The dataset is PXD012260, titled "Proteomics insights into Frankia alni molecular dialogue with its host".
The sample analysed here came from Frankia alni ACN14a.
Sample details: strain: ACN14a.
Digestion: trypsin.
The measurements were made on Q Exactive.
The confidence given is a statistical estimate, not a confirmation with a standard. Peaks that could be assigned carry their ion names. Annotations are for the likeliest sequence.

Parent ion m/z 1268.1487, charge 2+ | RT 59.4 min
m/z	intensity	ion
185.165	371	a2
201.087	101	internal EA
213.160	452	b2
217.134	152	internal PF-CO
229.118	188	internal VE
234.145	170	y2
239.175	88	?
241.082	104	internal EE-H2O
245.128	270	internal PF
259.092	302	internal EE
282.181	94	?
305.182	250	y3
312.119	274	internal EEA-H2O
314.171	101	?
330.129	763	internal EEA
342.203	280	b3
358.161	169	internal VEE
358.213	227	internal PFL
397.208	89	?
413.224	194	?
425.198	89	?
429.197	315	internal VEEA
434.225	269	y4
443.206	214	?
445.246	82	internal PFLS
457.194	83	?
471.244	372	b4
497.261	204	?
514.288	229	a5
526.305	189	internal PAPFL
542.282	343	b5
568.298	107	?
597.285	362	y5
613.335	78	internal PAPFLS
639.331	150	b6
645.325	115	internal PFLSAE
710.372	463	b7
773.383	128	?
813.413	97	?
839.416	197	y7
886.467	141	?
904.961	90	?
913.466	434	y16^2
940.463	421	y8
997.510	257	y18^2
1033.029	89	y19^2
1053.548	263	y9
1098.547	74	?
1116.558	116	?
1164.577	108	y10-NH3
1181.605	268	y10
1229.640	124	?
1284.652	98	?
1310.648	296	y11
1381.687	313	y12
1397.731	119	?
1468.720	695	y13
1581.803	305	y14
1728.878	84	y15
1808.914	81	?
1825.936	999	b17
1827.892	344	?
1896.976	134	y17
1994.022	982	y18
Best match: LVEEAPAPFLSAEQLTELYEASK
Probability correct: 0.99
Calculated monoisotopic mass: 2534.2792 Da
Matched intensity: 83%
Bonds covered: 20 of 22
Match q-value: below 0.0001
Source protein: biotin carboxylase (accC, Q0RRE8)
Position in protein: 237-259
Organism: Frankia alni
Measured neutral mass: 2534.283 Da
Order not fixed by the main ion series: L1-V2, S22-K23